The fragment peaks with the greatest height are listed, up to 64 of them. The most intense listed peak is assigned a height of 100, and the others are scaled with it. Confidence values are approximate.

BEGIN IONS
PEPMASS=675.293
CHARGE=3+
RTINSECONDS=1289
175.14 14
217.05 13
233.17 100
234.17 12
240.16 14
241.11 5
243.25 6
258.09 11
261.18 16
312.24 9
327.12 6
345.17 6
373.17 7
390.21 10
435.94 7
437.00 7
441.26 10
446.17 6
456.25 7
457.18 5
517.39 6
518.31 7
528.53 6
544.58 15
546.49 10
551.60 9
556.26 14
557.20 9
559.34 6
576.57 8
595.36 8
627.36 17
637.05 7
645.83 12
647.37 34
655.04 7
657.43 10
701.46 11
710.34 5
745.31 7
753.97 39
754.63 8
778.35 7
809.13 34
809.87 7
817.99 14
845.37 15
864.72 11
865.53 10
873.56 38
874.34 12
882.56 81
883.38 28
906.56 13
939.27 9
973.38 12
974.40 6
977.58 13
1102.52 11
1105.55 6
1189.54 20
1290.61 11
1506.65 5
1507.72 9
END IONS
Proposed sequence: FIEQSETSEQW[+31.9898]ADEHR
Confidence: 0.90
Lower-ranked matches: nothing close
PTMs: dioxidation on W11
Elemental formula: C85H122N24O34
Calculated mass: 2022.8555 Da
Intensity explained: 62%
Bonds covered: 15 of 15
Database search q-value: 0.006
Protein match: Rubrerythrin (Ccel_0902, B8I8P1)
Location: 32-47
Order taken from the database: none
Ions assigned: 233.17 a2+ | 882.56 y14++ | 753.97 y12++ | 873.56 y14-H2O++ | 809.13 y13-H2O++ | 1189.54 y9+ | 627.36 y5+ | 261.18 b2+ | 845.37 y6+ | 817.99 y13++ | 175.14 y1+ | 556.26 y4+ | 973.38 y7+ | 645.83 y10++ | 1102.52 y8+ | 1290.61 y10+ | 701.46 y11-H2O++ | 390.21 b3+ | 441.26 y3+ | 312.24 y2+ | 551.60 y8++ | 939.27 y15++ | 595.36 y9++ | 518.31 b4+ | 373.17 b3-NH3+ | 243.25 b2-H2O+ | 974.40 y7+ iso1 | 517.39 b9-H2O++ | 710.34 y11++ | 1506.65 y12+

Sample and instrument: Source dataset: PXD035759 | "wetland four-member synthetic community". Recorded for this sample: organism: Ruminiclostridium cellulolyticum + Desulfovibrio vulgaris + Methanospirillum hungatei + Methanosaeta concilii; strain: H10 + Hildenborough + JF-1 + GP6; material: cells (quad-culture cell pellet); medium: modified VM medium with 10 g/L cellulose. Enzyme: trypsin. MS instrument: LTQ Orbitrap Elite | fragmentation: HCD. Low-resolution MS/MS; allow 0.5 m/z on fragment masses.